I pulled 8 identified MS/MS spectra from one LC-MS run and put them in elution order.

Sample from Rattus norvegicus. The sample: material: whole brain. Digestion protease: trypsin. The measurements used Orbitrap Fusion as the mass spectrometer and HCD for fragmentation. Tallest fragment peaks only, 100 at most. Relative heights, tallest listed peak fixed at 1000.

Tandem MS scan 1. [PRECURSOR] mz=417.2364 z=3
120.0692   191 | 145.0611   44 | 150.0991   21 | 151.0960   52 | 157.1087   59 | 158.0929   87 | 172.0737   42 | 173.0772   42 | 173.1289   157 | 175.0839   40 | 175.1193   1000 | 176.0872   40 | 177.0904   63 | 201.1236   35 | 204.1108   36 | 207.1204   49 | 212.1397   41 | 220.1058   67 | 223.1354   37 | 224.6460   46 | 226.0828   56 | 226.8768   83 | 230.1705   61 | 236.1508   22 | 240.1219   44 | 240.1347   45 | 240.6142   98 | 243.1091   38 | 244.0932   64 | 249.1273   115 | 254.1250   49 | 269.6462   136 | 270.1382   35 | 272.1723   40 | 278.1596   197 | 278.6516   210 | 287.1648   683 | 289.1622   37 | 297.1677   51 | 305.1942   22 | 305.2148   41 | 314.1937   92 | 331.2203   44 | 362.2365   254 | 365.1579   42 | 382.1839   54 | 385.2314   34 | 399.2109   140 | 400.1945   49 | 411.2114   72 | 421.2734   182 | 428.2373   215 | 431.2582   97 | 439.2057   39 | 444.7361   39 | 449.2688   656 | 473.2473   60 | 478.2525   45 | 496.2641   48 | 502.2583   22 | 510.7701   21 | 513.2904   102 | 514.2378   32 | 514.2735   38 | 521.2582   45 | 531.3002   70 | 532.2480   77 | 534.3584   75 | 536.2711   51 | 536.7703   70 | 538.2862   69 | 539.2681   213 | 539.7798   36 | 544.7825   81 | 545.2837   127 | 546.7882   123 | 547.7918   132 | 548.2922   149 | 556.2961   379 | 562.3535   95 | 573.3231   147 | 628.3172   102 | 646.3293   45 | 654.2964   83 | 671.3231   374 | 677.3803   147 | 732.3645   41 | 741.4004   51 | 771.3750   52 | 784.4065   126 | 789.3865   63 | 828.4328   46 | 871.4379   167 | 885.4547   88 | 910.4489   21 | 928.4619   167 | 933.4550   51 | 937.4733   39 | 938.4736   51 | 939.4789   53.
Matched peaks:
m/z 175.1193: y1+ +R
m/z 331.2203: y2+ +R
m/z 223.1354: y3++ +N
m/z 573.3231: y4+ +Q
m/z 287.1648: y4++
m/z 444.7361: y7++ +SLD
m/z 362.2365: b1+ +(tmtpro)-G
m/z 449.2688: b2+ +S
m/z 562.3535: b3+ +L
m/z 677.3803: b4+ +D
m/z 157.1087: y1-H2O+
m/z 158.0929: y1-NH3+
m/z 314.1937: y2-NH3+
m/z 428.2373: y3-NH3+
m/z 556.2961: y4-NH3+
m/z 278.6516: y4-NH3++
m/z 671.3231: y5-NH3+
m/z 784.4065: y6-NH3+
m/z 871.4379: y7-NH3+
m/z 431.2582: b2-H2O+
m/z 421.2734: a2+
m/z 534.3584: a3+
m/z 173.1289: internal SL-CO
m/z 201.1236: internal SL
m/z 243.1091: internal QN
m/z 244.0932: internal DQ
m/z 399.2109: internal QNR
m/z 514.2378: internal DQNR
m/z 305.2148: intact tag
Interpretation: (tmtpro)-GSLDQNRR
P(correct): 0.99
Could also be: none
Error: +1.1 ppm; Protein match: Glutathione synthetase (Gss, P46413); Order not shown by the fragments: none

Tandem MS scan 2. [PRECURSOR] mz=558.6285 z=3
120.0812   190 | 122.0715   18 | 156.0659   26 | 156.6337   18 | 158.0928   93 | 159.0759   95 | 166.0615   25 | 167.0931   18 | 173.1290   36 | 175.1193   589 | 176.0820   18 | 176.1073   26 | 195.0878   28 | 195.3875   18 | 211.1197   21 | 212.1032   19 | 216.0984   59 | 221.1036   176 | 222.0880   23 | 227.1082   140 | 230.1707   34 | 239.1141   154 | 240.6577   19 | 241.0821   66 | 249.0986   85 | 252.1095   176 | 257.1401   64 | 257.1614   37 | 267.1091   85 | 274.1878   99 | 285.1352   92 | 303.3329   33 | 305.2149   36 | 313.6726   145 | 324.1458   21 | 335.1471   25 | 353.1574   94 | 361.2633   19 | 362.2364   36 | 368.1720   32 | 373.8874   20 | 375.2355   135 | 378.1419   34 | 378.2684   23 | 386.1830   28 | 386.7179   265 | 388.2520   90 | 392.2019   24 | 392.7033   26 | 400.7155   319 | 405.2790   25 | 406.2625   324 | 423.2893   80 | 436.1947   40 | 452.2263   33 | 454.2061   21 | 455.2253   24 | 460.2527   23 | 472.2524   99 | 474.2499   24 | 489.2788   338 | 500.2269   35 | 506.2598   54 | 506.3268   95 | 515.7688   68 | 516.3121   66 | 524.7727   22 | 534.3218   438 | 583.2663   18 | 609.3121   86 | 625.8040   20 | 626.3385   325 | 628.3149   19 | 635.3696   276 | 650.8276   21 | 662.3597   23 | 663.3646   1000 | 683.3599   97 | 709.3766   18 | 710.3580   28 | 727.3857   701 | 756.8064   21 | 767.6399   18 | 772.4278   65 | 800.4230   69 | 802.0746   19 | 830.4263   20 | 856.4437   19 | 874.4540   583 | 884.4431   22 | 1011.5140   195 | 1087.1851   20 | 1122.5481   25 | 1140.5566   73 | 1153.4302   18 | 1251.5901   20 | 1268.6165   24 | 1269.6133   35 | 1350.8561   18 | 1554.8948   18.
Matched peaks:
m/z 175.1193: y1+ +R
m/z 274.1878: y2+ +V
m/z 375.2355: y3+ +T
m/z 489.2788: y4+ +N
m/z 626.3385: y5+ +H
m/z 313.6726: y5++
m/z 727.3857: y6+ +T
m/z 874.4540: y7+ +F
m/z 1011.5140: y8+ +H
m/z 506.2598: y8++
m/z 1140.5566: y9+ +E
m/z 1268.6165: y10+ +Q
m/z 406.2625: b1+ +(tmtpro)-T
m/z 534.3218: b2+ +Q
m/z 663.3646: b3+ +E
m/z 800.4230: b4+ +H
m/z 400.7155: b4++
m/z 474.2499: b5++ +F
m/z 524.7727: b6++ +T
m/z 158.0928: y1-NH3+
m/z 257.1614: y2-NH3+
m/z 472.2524: y4-NH3+
m/z 609.3121: y5-NH3+
m/z 709.3766: y6-H2O+
m/z 710.3580: y6-NH3+
m/z 856.4437: y7-H2O+
m/z 1122.5481: y9-H2O+
m/z 1251.5901: y10-NH3+
m/z 625.8040: y10-H2O++
m/z 516.3121: b2-H2O+
m/z 392.2019: b4-NH3++
m/z 515.7688: b6-H2O++
m/z 378.2684: a1+
m/z 506.3268: a2+
m/z 635.3696: a3+
m/z 772.4278: a4+
m/z 211.1197: internal TH-CO
m/z 216.0984: internal NT
m/z 221.1036: internal TH-H2O
m/z 239.1141: internal TH
m/z 249.0986: internal EH-H2O
m/z 252.1095: internal HN
m/z 257.1401: internal HF-CO
m/z 267.1091: internal EH
m/z 285.1352: internal HF
m/z 335.1471: internal THN-H2O
m/z 353.1574: internal THN
m/z 368.1720: internal HFT-H2O
m/z 386.1830: internal HFT
m/z 452.2263: internal HNTV
m/z 454.2061: internal THNT
m/z 500.2269: internal FTHN
m/z 120.0812: imm(F)
m/z 305.2149: intact tag
m/z 1269.6133: y10+ isotope
Interpretation: (tmtpro)-TQEHFTHNTVR
P(correct): 0.99
Could also be: none
Error: +1.8 ppm; Protein match: Protein phosphatase 3 catalytic subunit alpha (Ppp3ca, P63329); Order not shown by the fragments: none

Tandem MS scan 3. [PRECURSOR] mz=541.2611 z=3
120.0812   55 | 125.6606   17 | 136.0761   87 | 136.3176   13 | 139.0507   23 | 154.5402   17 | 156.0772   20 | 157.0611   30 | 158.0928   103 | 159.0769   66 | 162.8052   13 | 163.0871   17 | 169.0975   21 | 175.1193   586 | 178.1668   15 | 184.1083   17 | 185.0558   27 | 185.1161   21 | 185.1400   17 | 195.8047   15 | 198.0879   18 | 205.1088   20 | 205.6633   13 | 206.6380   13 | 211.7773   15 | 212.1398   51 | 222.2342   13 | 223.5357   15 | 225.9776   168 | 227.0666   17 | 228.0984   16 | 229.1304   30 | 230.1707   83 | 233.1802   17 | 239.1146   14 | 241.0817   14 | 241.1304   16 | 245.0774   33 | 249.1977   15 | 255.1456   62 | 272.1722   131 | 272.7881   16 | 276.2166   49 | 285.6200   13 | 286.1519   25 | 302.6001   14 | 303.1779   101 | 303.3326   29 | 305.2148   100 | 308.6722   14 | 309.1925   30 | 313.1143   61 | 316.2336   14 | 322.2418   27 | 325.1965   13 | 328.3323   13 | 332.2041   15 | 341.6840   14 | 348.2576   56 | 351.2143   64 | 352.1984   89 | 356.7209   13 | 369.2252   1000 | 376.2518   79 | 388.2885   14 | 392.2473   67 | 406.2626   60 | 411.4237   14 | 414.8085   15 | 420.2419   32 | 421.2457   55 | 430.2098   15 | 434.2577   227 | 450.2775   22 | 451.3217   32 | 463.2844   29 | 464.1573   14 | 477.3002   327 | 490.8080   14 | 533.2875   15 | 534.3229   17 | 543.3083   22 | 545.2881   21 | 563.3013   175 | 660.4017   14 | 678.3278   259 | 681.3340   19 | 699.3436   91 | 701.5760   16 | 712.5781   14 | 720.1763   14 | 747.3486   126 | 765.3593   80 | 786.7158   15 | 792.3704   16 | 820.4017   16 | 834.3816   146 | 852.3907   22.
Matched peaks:
m/z 175.1193: y1+ +R
m/z 272.1722: y2+ +P
m/z 369.2252: y3+ +P
m/z 185.1161: y3++
m/z 699.3436: y7+
m/z 434.2577: b1+ +(tmtpro)-E
m/z 563.3013: b2+ +E
m/z 678.3278: b3+ +D
m/z 765.3593: b4+ +S
m/z 852.3907: b5+ +S
m/z 158.0928: y1-NH3+
m/z 255.1456: y2-NH3+
m/z 351.2143: y3-H2O+
m/z 352.1984: y3-NH3+
m/z 681.3340: y7-H2O+
m/z 545.2881: b2-H2O+
m/z 747.3486: b4-H2O+
m/z 834.3816: b5-H2O+
m/z 406.2626: a1+
m/z 159.0769: internal SA
m/z 227.0666: internal ED-H2O
m/z 245.0774: internal ED
m/z 305.2148: intact tag
Interpretation: (tmtpro)-EEDSSAGTGDPPR
P(correct): 0.99
Could also be: none
Error: +3.9 ppm; Protein match: Ubiquitin carboxyl-terminal hydrolase (Usp5, A6ILL7); Order not shown by the fragments: G7-D10

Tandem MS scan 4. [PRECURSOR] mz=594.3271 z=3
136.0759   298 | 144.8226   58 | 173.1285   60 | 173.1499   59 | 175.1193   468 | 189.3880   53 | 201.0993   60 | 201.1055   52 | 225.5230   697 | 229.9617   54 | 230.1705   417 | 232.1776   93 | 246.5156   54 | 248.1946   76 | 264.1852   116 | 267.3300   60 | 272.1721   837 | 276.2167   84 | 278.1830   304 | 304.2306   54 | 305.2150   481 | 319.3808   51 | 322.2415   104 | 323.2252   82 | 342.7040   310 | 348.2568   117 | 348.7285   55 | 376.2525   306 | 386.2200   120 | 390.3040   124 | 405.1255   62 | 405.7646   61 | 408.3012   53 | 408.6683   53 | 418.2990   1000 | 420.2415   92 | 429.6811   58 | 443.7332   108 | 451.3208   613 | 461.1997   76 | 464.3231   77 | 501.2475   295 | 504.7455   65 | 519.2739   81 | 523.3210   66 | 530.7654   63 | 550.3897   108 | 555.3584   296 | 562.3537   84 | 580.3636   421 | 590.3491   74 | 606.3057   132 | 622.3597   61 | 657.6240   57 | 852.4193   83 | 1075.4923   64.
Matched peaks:
m/z 451.3208: y1+ +K(tmtpro)
m/z 580.3636: y2+ +E
m/z 418.2990: b1+ +(tmtpro)-L
m/z 555.3584: b2+ +H
m/z 278.1830: b2++
m/z 342.7040: b3++ +E
m/z 386.2200: b4++ +S
m/z 443.7332: b5++ +D
m/z 501.2475: b6++ +D
m/z 562.3537: y2-H2O+
m/z 390.3040: a1+
m/z 405.1255: internal SDDS
m/z 305.2150: intact tag
Interpretation: (tmtpro)-LHESDDSLEK(tmtpro)
P(correct): 0.99
Could also be: none
Error: +5.3 ppm; Protein match: Chaperone Ric-8B (Ric8b, Q80ZG0); Order not shown by the fragments: S7-L8

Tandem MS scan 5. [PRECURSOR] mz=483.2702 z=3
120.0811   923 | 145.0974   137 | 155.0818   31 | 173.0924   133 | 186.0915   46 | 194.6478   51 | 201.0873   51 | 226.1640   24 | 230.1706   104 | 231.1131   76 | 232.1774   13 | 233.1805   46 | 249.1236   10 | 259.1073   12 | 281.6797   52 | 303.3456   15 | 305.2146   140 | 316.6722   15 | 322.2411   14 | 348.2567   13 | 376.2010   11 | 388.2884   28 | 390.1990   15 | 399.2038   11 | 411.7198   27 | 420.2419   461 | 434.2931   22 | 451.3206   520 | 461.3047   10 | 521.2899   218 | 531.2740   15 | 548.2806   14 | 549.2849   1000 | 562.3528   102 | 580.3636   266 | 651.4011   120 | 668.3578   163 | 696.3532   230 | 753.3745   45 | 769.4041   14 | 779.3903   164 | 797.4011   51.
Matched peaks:
m/z 451.3206: y1+ +K(tmtpro)
m/z 226.1640: y1++
m/z 580.3636: y2+ +E
m/z 651.4011: y3+ +A
m/z 420.2419: b1+ +(tmtpro)-D
m/z 549.2849: b2+ +E
m/z 696.3532: b3+ +F
m/z 797.4011: b4+ +T
m/z 434.2931: y1-NH3+
m/z 562.3528: y2-H2O+
m/z 281.6797: y2-H2O++
m/z 531.2740: b2-H2O+
m/z 779.3903: b4-H2O+
m/z 521.2899: a2+
m/z 668.3578: a3+
m/z 769.4041: a4+
m/z 145.0974: internal TA-CO
m/z 155.0818: internal TA-H2O
m/z 173.0924: internal TA
m/z 201.0873: internal AE
m/z 231.1131: internal FT-H2O
m/z 249.1236: internal FT
m/z 120.0811: imm(F)
m/z 305.2146: intact tag
Interpretation: (tmtpro)-DEFTAEK(tmtpro)
P(correct): 0.98
Could also be: none
Error: +2.5 ppm; Protein match: Microtubule-associated protein 2 (Map2, P15146); Order not shown by the fragments: none

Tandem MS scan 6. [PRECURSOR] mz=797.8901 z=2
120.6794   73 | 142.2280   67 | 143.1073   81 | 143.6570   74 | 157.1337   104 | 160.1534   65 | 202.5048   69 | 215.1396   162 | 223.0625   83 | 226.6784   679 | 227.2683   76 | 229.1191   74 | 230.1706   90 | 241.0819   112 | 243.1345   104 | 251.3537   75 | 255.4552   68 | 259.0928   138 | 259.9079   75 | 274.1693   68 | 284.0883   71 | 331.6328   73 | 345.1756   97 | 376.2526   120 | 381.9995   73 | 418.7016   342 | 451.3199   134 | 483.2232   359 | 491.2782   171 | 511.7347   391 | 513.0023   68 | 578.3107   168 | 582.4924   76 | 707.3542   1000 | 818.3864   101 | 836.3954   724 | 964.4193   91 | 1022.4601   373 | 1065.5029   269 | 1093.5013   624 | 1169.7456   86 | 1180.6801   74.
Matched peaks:
m/z 376.2526: b1+ +(tmtpro)-A
m/z 491.2782: b2+ +D
m/z 578.3107: b3+ +S
m/z 707.3542: b4+ +E
m/z 836.3954: b5+ +E
m/z 1022.4601: b7+ +EG
m/z 1093.5013: b8+ +A
m/z 818.3864: b5-H2O+
m/z 1065.5029: a8+
m/z 215.1396: internal EL-CO
m/z 229.1191: internal VE
m/z 241.0819: internal EE-H2O
m/z 243.1345: internal EL
m/z 259.0928: internal EE
Interpretation: (tmtpro)-ADSEEEGAVELAA
P(correct): 0.90
Could also be: none
Error: -2.4 ppm; Order not shown by the fragments: E6-G7, V9-A13

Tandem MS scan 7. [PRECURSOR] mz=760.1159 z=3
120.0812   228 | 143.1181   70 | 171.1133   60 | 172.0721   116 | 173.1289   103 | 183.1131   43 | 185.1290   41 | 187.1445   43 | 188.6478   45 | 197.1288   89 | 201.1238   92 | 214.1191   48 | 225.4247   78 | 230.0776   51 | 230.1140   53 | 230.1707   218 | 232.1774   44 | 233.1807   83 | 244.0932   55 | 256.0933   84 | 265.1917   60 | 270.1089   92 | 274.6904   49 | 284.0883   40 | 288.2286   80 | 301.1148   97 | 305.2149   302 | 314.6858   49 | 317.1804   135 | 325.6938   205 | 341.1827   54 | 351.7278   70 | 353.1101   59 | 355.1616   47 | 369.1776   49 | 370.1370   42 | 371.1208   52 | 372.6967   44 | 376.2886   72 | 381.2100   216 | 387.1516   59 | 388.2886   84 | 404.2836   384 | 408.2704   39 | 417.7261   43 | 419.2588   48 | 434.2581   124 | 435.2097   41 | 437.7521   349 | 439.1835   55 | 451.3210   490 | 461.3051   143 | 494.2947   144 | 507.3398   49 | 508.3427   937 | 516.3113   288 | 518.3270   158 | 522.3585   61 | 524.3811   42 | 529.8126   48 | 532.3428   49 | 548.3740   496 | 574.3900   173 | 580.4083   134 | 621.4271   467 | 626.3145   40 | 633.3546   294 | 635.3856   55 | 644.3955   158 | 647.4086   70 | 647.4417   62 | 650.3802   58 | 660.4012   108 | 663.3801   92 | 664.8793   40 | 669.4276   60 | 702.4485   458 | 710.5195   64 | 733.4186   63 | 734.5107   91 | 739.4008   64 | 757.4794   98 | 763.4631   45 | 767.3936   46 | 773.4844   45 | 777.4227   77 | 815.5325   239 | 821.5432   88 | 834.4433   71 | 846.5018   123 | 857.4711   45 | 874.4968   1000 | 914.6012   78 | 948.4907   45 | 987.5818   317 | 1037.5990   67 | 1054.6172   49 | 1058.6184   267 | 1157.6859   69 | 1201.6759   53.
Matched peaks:
m/z 451.3210: y1+ +K(tmtpro)
m/z 508.3427: y2+ +G
m/z 621.4271: y3+ +L
m/z 734.5107: y4+ +L
m/z 821.5432: y5+ +S
m/z 404.2836: b1+ +(tmtpro)-V
m/z 518.3270: b2+ +N
m/z 633.3546: b3+ +D
m/z 874.4968: b5+ +QL
m/z 987.5818: b6+ +I
m/z 1058.6184: b7+ +A
m/z 1157.6859: b8+ +V
m/z 857.4711: b5-NH3+
m/z 376.2886: a1+
m/z 846.5018: a5+
m/z 301.1148: internal NGE
m/z 305.2149: intact tag
Interpretation: (tmtpro)-VNDQLIAVNGESLLGK(tmtpro)
P(correct): 0.99
Could also be: none
Error: +3.0 ppm; Protein match: Partitioning defective 3 homolog (Pard3, Q9Z340); Order not shown by the fragments: Q4-L5, N9-E11

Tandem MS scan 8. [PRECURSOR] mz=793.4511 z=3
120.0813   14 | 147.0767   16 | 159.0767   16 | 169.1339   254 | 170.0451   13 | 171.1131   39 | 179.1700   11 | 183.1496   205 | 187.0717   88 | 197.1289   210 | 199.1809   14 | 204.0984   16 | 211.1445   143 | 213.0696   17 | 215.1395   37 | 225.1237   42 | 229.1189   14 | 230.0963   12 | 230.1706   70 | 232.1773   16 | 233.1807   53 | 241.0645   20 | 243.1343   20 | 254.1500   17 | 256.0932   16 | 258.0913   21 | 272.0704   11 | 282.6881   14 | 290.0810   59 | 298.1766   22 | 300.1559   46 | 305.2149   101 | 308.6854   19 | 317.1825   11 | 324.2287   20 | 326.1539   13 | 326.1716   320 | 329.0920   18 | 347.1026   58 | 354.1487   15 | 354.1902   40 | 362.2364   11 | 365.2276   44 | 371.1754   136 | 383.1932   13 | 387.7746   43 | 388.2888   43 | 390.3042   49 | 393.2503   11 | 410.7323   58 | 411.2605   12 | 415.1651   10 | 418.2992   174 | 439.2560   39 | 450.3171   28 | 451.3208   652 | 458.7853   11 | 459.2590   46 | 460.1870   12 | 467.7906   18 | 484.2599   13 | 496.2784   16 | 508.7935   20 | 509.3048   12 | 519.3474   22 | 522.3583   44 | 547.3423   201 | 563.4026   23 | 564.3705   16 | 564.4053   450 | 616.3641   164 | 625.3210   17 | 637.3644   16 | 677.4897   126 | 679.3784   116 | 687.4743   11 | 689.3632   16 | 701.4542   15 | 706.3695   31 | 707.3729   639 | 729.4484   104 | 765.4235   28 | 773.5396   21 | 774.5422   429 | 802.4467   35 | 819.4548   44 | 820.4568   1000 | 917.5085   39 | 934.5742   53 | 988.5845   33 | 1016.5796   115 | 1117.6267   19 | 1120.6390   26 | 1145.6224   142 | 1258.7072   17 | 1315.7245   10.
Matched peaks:
m/z 451.3208: y1+ +K(tmtpro)
m/z 564.4053: y2+ +L
m/z 677.4897: y3+ +L
m/z 774.5422: y4+ +P
m/z 387.7746: y4++
m/z 934.5742: y5+ +C(cam)
m/z 467.7906: y5++
m/z 1120.6390: y7+ +GE
m/z 418.2992: b1+ +(tmtpro)-L
m/z 547.3423: b2+ +E
m/z 707.3729: b3+ +C(cam)
m/z 820.4568: b4+ +L
m/z 917.5085: b5+ +P
m/z 1016.5796: b6+ +V
m/z 1145.6224: b7+ +E
m/z 1258.7072: b8+ +L
m/z 1315.7245: b9+ +G
m/z 689.3632: b3-H2O+
m/z 802.4467: b4-H2O+
m/z 390.3042: a1+
m/z 519.3474: a2+
m/z 679.3784: a3+
m/z 988.5845: a6+
m/z 1117.6267: a7+
m/z 159.0767: internal GE-CO
m/z 169.1339: internal PV-CO
m/z 171.1131: internal LG
m/z 183.1496: internal LP-CO
m/z 187.0717: internal GE
m/z 197.1289: internal PV
m/z 211.1445: internal LP
m/z 215.1395: internal EL-CO
m/z 225.1237: internal EL-H2O
m/z 229.1189: internal VE
m/z 230.0963: internal C(cam)P-CO
m/z 243.1343: internal EL
m/z 258.0913: internal C(cam)P
m/z 272.0704: internal EC(cam)-H2O
m/z 290.0810: internal EC(cam)
m/z 300.1559: internal ELG
m/z 324.2287: internal PLL
m/z 326.1716: internal PVE
m/z 329.0920: internal GEC(cam)-H2O
m/z 347.1026: internal GEC(cam)
m/z 371.1754: internal C(cam)LP
m/z 439.2560: internal LPVE
m/z 460.1870: internal LGEC(cam)
m/z 484.2599: internal C(cam)PLL
m/z 496.2784: internal PVELG
m/z 625.3210: internal PVELGE
m/z 305.2149: intact tag
Interpretation: (tmtpro)-LEC(cam)LPVELGEC(cam)PLLK(tmtpro)
P(correct): 0.99
Could also be: none
Error: +2.9 ppm; Protein match: Volume-regulated anion channel subunit LRRC8A (Lrrc8a, Q4V8I7); Order not shown by the fragments: none